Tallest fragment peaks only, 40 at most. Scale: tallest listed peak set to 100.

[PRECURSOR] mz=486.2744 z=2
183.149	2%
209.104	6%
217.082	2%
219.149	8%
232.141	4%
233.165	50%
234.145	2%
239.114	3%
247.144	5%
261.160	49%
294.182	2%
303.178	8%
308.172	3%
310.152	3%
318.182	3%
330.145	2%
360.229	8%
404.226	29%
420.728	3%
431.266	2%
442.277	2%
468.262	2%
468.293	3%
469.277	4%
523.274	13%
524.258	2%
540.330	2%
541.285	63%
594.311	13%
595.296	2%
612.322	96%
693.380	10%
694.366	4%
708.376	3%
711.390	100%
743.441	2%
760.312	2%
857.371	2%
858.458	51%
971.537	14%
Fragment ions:
232.141 → y2 +GR
303.178 → y3 +A
404.226 → y4 +T
541.285 → y5 +H
612.322 → y6 +A
711.390 → y7 +V
858.458 → y8 +F
261.160 → b2 +IF
360.229 → b3 +V
431.266 → b4 +A
523.274 → y5-H2O
524.258 → y5-NH3
594.311 → y6-H2O
595.296 → y6-NH3
693.380 → y7-H2O
694.366 → y7-NH3
420.728 → y8-H2O++
233.165 → a2
971.537 → prec
209.104 → internal AH
219.149 → internal FV-CO
239.114 → internal HT
247.144 → internal FV
308.172 → internal VAH
310.152 → internal AHT
318.182 → internal FVA
Putative IDs:
  IFVAHTAGR 99%
Mods: none
Elemental formula: C44H70N14O11
Monoisotopic mass: 970.5348 Da
Share of listed intensity explained: 95%
Backbone bonds with an ion: 7 of 8
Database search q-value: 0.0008
Protein: Small ribosomal subunit protein uS7 (RPS5, P26783)
Taxon: Saccharomyces cerevisiae
Precursor neutral mass: 970.534 Da

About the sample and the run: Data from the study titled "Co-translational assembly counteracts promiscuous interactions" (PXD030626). Source species: Saccharomyces cerevisiae. Digestion protease: trypsin. MS/MS acquired on Orbitrap Fusion Lumos. The peak lists were processed by MaxQuant, which moves fragments of known charge to their 1+ m/z.